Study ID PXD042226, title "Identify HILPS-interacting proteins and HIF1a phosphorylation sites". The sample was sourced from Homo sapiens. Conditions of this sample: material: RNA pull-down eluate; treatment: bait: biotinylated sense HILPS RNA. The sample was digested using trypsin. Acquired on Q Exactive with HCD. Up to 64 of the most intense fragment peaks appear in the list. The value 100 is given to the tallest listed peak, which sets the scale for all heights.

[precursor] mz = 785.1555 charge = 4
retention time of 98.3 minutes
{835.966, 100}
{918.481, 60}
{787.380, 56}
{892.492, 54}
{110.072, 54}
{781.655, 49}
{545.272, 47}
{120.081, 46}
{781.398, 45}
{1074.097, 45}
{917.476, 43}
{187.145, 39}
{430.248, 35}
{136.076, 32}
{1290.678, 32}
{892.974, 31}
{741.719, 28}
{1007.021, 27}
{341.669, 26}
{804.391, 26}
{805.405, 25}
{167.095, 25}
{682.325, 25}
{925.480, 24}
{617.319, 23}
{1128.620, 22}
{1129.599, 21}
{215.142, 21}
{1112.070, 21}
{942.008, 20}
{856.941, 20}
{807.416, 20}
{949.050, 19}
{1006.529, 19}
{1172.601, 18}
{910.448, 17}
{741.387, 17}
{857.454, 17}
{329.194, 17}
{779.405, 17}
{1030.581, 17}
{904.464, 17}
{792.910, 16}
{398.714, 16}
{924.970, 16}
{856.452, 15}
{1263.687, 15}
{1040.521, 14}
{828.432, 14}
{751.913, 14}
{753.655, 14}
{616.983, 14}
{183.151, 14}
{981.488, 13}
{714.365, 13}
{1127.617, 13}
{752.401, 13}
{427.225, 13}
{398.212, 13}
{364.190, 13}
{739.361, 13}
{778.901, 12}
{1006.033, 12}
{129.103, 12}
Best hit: EREEFLIPIYH[Carbamidomethyl]QVAVQFADLHDTPGR
ID confidence: 35%
Alternative assignments: something unlisted (65%)
Neutral mass: 3136.593 Da
What each peak is: 329.194 = y3, 430.248 = y4, 545.272 = y5, 682.325 = y6, 341.669 = y6^2, 398.212 = y7^2, 910.448 = y8, 981.488 = y9, 804.391 = b6, 917.476 = b7, 1127.617 = b9, 1290.678 = b10, 856.452 = b13^2, 787.380 = b6-17, 110.072 = immonium H, 120.081 = immonium F, 136.076 = immonium Y